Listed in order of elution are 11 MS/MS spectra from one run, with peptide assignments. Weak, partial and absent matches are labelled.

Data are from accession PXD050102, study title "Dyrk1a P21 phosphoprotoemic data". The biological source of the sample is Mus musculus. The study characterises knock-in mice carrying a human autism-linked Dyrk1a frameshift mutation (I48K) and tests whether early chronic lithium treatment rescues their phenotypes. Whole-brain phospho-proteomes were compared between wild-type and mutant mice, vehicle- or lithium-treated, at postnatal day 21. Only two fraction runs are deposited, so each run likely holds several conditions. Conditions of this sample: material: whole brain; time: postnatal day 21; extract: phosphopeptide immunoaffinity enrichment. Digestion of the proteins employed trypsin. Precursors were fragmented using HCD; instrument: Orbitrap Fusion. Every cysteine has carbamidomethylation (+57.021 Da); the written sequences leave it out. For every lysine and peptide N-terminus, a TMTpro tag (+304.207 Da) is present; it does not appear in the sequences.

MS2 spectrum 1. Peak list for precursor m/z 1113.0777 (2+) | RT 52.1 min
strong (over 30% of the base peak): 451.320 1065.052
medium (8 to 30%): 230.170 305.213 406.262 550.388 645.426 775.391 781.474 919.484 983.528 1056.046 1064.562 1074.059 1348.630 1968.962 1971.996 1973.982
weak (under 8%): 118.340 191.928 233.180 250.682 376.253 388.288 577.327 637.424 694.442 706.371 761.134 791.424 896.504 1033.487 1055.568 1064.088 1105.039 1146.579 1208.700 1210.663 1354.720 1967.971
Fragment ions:
451.320  y_1
645.426  y_3
376.253  b_1
791.424  b_6
919.484  b_7
1208.700  y_10-98
1064.088  precursor-98^2
305.213  intact tag
Peptide call: AAGSAEQPAGPTAS(+79.97)PPK
Match probability: 70%
Lower-ranked matches: AAGSAEQPAGPT(+79.97)ASPPK, probability 15%; none of these, probability 15%
These differ only in where the modification sits.
Protein's organism: Mus musculus
Precursor neutral mass: 2224.141 Da

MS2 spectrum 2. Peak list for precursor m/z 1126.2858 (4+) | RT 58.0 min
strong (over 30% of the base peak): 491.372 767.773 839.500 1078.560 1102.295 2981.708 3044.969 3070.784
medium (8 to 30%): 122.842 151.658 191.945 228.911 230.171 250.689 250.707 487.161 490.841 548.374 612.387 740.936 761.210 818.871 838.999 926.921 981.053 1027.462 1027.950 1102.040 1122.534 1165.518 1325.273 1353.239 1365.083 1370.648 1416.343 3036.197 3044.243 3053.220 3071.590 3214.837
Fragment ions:
548.374  y_2
490.841  y_3^2
612.387  y_5^2
740.936  y_7^2
838.999  y_9^2
1370.648  b_10
818.871  b_12^2
1027.462  b_16^2
981.053  y_12-98^2
1078.560  y_13-17^2
839.500  y_9^2 iso1
Peptide call: EGETQSGTFEHESQSDFQNSQS(+79.97)PVQEQDKPK at M+1
Match probability: 70%
Lower-ranked matches: EGETQSGTFEHESQSDFQNS(+79.97)QSPVQEQDKPK at M+1, probability 20%; none of these, probability 10%
These differ only in where the modification sits.
Protein's organism: Mus musculus
Precursor neutral mass: 4501.114 Da (M+1 peak)

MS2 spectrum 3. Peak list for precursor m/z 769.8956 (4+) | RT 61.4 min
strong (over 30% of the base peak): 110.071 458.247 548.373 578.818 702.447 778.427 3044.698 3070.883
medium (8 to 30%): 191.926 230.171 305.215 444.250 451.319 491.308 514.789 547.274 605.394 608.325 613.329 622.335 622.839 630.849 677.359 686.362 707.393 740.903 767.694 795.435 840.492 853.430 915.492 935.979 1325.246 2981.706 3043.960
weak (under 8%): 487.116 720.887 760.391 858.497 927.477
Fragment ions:
451.319  y_1
548.373  y_2
605.394  y_3
702.447  y_4
547.274  y_7^2
608.325  b_3
707.393  b_4
778.427  b_5
915.492  b_6
458.247  b_6^2
514.789  b_7^2
578.818  b_8^2
622.335  b_9^2
686.362  b_10^2
858.497  y_6-98
613.329  b_9-18^2
677.359  b_10-18^2
110.071  imm(H)
305.215  intact tag
622.839  b_9^2 iso1
Peptide call: SESVAHLQSQPSLNSIHSS(+79.97)PGPK at M+1
Match probability: 75%
Lower-ranked matches: SESVAHLQSQPSLNSIHS(+79.97)SPGPK at M+1, probability 20%
These differ only in where the modification sits.
Protein's organism: Mus musculus
Precursor neutral mass: 3075.553 Da (M+1 peak)

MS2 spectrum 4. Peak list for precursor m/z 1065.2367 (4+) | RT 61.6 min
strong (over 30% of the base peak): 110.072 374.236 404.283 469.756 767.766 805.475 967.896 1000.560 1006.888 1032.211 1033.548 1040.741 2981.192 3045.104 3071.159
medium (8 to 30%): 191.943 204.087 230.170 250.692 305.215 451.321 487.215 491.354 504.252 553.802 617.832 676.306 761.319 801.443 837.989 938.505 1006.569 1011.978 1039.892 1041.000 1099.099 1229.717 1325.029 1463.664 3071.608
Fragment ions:
504.252  y_5
676.306  y_7
1011.978  y_20^2
404.283  b_1
801.443  b_6
938.505  b_7
469.756  b_7^2
553.802  b_9^2
617.832  b_10^2
110.072  imm(H)
305.215  intact tag
Peptide call: VPGGGEHPAQPN(+0.98)GWQY(+79.97)SSPSRPGSTAFPPHDGDSGGQR at M+1
Match probability: 25%
Lower-ranked matches: VPGGGEHPAQPNGWQYSS(+79.97)PSRPGSTAFPPHDGDSGGQR at M+2, probability 15%; VPGGGEHPAQPNGWQY(+79.97)SSPSRPGSTAFPPHDGDSGGQR at M+2, probability 15%; none of these, probability 45%
Precursor neutral mass: 4256.918 Da (M+1 peak)

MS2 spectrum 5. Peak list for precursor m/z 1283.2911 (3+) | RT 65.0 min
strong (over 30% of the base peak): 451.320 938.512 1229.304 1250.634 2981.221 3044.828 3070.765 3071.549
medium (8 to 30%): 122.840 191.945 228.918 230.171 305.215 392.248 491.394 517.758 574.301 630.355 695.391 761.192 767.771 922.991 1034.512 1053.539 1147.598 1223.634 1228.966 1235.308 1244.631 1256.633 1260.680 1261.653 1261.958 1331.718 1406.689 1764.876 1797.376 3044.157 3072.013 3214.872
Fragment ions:
451.320  y_1
695.391  y_3
938.512  y_6
1053.539  y_7
922.991  y_11^2
392.248  b_1
630.355  b_3
1034.512  b_7
517.758  b_7^2
1147.598  b_8
574.301  b_8^2
1260.680  b_9
1331.718  b_10
1406.689  b_21-98^2
1250.634  precursor-98^3
1261.958  precursor-64^3
305.215  intact tag
Peptide call: STHSSTELLAS(+79.97)M(+15.99)GSVDETKEN(+0.98)GSVEDK
Match probability: 90%
Mass error: -0.7 ppm
Matched intensity: 42%
Bonds covered: 11 of 26
Protein's organism: Mus musculus
Precursor neutral mass: 3846.851 Da

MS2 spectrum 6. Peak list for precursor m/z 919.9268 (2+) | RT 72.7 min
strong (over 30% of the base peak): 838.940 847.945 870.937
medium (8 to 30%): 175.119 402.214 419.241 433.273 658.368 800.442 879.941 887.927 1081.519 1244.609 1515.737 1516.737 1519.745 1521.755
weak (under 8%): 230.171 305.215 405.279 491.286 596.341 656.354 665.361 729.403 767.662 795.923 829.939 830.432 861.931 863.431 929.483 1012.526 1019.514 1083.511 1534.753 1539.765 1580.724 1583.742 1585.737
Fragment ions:
175.119  y_1
419.241  y_3
658.368  y_6
729.403  y_7
800.442  y_8
929.483  y_9
433.273  b_1
596.341  b_2
402.214  y_3-17
1012.526  y_10-64
665.361  b_3-98
1083.511  b_7-98
405.279  a_1
870.937  precursor-98^2
887.927  precursor-64^2
305.215  intact tag
Peptide call: QYS(+79.97)M(+15.99)EAAPAAPFR
Match probability: 99%
Mass error: -0.2 ppm
Matched intensity: 37%
Bonds covered: 8 of 12
Protein's organism: Mus musculus
Precursor neutral mass: 1837.839 Da

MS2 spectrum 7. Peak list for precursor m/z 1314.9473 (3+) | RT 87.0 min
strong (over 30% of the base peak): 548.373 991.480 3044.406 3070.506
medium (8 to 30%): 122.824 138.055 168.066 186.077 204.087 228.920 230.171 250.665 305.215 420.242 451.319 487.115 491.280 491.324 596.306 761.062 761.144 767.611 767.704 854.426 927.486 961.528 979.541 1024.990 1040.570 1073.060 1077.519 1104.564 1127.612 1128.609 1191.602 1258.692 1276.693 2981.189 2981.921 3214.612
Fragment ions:
451.319  y_1
548.373  y_2
1077.519  y_7
420.242  b_1
854.426  b_5
991.480  b_6
1104.564  b_7
1191.602  b_8
596.306  b_8^2
979.541  y_7-98
1276.693  y_10-98
927.486  b_6-64
1040.570  b_7-64
305.215  intact tag
Peptide call: DM(+15.99)SSLHISPNSDTGLGDSVCSSPSISSSTS(+79.97)PK at M+1
Match probability: 55%
Lower-ranked matches: DM(+15.99)SSLHISPNSDTGLGDSVCSSPSISSS(+79.97)TSPK at M+1, probability 10%; DM(+15.99)SSLHISPN(+0.98)SDTGLGDSVCSSPSIS(+79.97)SSTSPK, probability 5%; DM(+15.99)SSLHISPNSDTGLGDSVCSSPSISS(+79.97)STSPK at M+1, probability 5%; none of these, probability 25%
Precursor neutral mass: 3941.820 Da (M+1 peak)

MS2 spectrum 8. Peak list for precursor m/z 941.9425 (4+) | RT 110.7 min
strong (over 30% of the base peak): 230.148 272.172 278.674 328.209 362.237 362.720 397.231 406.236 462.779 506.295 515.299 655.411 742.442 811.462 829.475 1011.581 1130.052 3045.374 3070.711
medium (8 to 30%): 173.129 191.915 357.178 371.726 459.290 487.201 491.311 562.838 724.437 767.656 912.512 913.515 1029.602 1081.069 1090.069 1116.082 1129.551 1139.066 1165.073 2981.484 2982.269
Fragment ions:
272.172  y_2
362.237  b_1
459.290  b_2
655.411  b_4
742.442  b_5
829.475  b_6
724.437  b_5-18
811.462  b_6-18
1011.581  b_8-18
Peptide call: GPPVSSLSLASLNTGDS(+79.97)ES(+79.97)VHS(+79.97)GKRT(+79.97)PR
Match probability: 10%
Lower-ranked matches: GPPVSSLSLAS(+79.97)LNTGDSES(+79.97)VHS(+79.97)GKRT(+79.97)PR, probability 10%; GPPVSSLSLAS(+79.97)LNTGDS(+79.97)ES(+79.97)VHSGKRT(+79.97)PR, probability 10%; GPPVSSLSLAS(+79.97)LNTGDS(+79.97)ESVHS(+79.97)GKRT(+79.97)PR, probability 10%; none of these, probability 60%
These differ only in where the modification sits.
Precursor neutral mass: 3763.741 Da

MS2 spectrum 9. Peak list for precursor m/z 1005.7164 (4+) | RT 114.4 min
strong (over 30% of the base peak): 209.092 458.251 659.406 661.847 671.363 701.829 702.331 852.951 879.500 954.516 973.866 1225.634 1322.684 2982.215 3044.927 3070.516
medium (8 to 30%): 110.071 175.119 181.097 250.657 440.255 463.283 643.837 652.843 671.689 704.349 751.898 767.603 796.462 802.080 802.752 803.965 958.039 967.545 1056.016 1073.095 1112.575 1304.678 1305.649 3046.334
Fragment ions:
175.119  y_1
458.251  y_3
671.363  y_6
954.516  y_9
1225.634  y_12
1322.684  y_13
661.847  y_13^2
463.283  b_2
659.406  b_4
796.462  b_5
1304.678  y_13-18
1305.649  y_13-17
652.843  y_13-18^2
751.898  y_15-98^2
879.500  b_6-98
440.255  b_6-98^2
852.951  b_10-98^2
1056.016  b_14-98^2
110.071  imm(H)
Peptide call: GTPVHT(+79.97)PKES(+79.97)PAGT(+79.97)PNPT(+79.97)PPSSPSVGGVPWR
Match probability: 85%
Lower-ranked matches: none of these, probability 15%
Mass error: +1.1 ppm
Matched intensity: 49%
Bonds covered: 9 of 30
Protein's organism: Mus musculus
Precursor neutral mass: 4018.836 Da

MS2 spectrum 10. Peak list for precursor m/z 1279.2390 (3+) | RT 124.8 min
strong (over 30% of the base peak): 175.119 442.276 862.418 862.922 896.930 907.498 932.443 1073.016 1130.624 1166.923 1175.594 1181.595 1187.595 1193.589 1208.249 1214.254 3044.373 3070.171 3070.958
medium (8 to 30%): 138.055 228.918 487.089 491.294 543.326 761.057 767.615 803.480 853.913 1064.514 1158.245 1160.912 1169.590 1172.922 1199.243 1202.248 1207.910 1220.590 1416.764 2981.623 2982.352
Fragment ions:
175.119  y_1
442.276  y_4
543.326  y_5
803.480  y_7
1130.624  y_10
907.498  b_5
862.418  b_12^2
853.913  b_12-17^2
896.930  b_13-98^2
932.443  b_14-98^2
862.922  b_12^2 iso1
Peptide call: FSRPDESSQNRDS(+79.97)APTT(+79.97)PTS(+79.97)PTEFLTPGLR
Match probability: 45%
Lower-ranked matches: FSRPDESSQNRDS(+79.97)APTTPT(+79.97)S(+79.97)PTEFLTPGLR, probability 20%; FSRPDESSQNRDS(+79.97)APT(+79.97)TPTS(+79.97)PTEFLTPGLR, probability 15%; none of these, probability 20%
These differ only in where the modification sits.
Precursor neutral mass: 3834.695 Da

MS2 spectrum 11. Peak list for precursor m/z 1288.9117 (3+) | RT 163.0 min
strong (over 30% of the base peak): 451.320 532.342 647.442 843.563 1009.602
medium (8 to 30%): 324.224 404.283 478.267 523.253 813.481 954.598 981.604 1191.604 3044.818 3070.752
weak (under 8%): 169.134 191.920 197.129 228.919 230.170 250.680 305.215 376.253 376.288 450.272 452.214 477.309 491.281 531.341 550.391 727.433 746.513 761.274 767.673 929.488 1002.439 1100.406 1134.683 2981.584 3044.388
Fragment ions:
451.320  y_1
727.433  y_3
929.488  y_5
376.253  b_1
491.281  b_2
1100.406  b_7-98
305.215  intact tag
Peptide call: ADES(+79.97)EDS(+79.97)PDS(+79.97)CKNGQLQILSDFEK
Match probability: 70%
Lower-ranked matches: ADES(+79.97)EDS(+79.97)PDSCKNGQLQILS(+79.97)DFEK, probability 10%; none of these, probability 20%
These differ only in where the modification sits.
Precursor neutral mass: 3863.713 Da